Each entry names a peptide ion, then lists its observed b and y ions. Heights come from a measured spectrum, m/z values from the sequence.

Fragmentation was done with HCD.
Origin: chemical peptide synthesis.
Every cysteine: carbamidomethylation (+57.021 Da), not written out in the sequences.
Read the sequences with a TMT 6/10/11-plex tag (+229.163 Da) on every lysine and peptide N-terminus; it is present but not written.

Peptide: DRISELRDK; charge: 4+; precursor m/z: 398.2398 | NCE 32
246.155	1	y2²⁺
251.153	26	b2²⁺
307.695	2	b3²⁺
324.206	3	y3²⁺
345.197	21	b1
351.211	10	b4²⁺
367.219	11	b7³⁺
376.276	31	y1
380.748	100	y4²⁺
405.561	22	b8³⁺
415.732	71	b5²⁺
415.921	25	y8³⁺
445.269	16	y5²⁺
472.274	23	b6²⁺
488.785	71	y6²⁺
491.303	34	y2
501.298	6	b2
545.327	31	y7²⁺
550.325	10	b7²⁺
607.838	3	b8²⁺
830.457	2	b5

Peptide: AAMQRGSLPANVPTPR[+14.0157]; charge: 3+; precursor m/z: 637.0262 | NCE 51
189.135	55	y1
286.187	41	y2
301.207	58	b1
372.244	100	b2
394.226	9	b5²⁺
422.737	8	b6²⁺
466.253	23	b7²⁺
484.288	30	y4
503.285	64	b3
522.795	35	b8²⁺
571.321	14	b9²⁺
583.356	10	y5
606.840	24	b10²⁺
631.344	32	b4
663.861	19	b11²⁺
697.399	9	y6
768.436	6	y7
865.489	16	y8
1122.627	7	y11
1212.672	5	b10

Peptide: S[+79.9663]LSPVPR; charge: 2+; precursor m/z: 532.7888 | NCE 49
175.119	100	y1
272.172	78	y2
371.240	4	y3
397.169	13	b1
468.293	41	y4
555.325	17	y5
597.285	4	b3
668.409	14	y6

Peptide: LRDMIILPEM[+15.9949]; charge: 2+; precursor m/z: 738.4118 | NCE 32
166.053	20	y1
295.096	8	y2
392.149	100	y3
429.757	9	b5²⁺
486.299	32	b6²⁺
499.355	1	b2
505.233	13	y4
542.841	58	b7²⁺
591.367	12	b8²⁺
614.382	9	b3
655.889	25	b9²⁺
731.401	1	y6
745.423	2	b4
858.507	12	b5
971.591	33	b6
1084.675	81	b7
1310.770	6	b9

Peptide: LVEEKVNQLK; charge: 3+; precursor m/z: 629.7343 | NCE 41
343.254	100	b1
376.276	96	y1
442.323	42	b2
489.360	45	y2
529.337	30	b5²⁺
571.365	48	b3
578.871	10	b6²⁺
594.397	21	y6²⁺
617.418	28	y3
635.892	33	b7²⁺
658.919	15	y7²⁺
699.922	31	b8²⁺
700.408	67	b4
723.440	23	y8²⁺
731.461	56	y4
756.464	8	b9²⁺
772.974	24	y9²⁺
830.530	31	y5
1057.666	7	b5
1156.734	4	b6
1270.777	8	b7

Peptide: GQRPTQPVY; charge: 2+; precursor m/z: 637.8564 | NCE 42
182.081	17	y1
281.150	28	y2
287.192	19	b1
334.706	6	b4²⁺
378.202	30	y3
385.230	25	b5²⁺
415.250	45	b2
449.259	81	b6²⁺
497.785	100	b7²⁺
547.319	23	b8²⁺
571.351	19	b3
704.361	11	y6
769.452	43	b5
860.462	8	y7
897.510	45	b6
988.521	6	y8

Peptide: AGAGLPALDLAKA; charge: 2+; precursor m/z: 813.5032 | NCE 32
301.207	28	b1
358.229	14	b2
429.266	28	b3
447.313	24	y2
486.287	45	b4
518.350	17	y3
599.371	100	b5
631.434	52	y4
746.461	14	y5
767.461	7	b7
768.979	34	b12²⁺
859.545	7	y6
880.545	7	b8
995.572	21	b9
1027.635	48	y8
1108.656	3	b10
1179.693	3	b11
1197.740	7	y10
1325.799	3	y12

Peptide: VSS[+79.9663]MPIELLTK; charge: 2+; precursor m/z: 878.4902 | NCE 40
329.239	93	b1
376.276	100	y1
416.271	51	b2
477.323	87	y2
590.407	53	y3
703.492	39	y4
832.534	25	y5
945.618	8	y6
1042.671	57	y7
1053.489	6	b7
1173.711	11	y8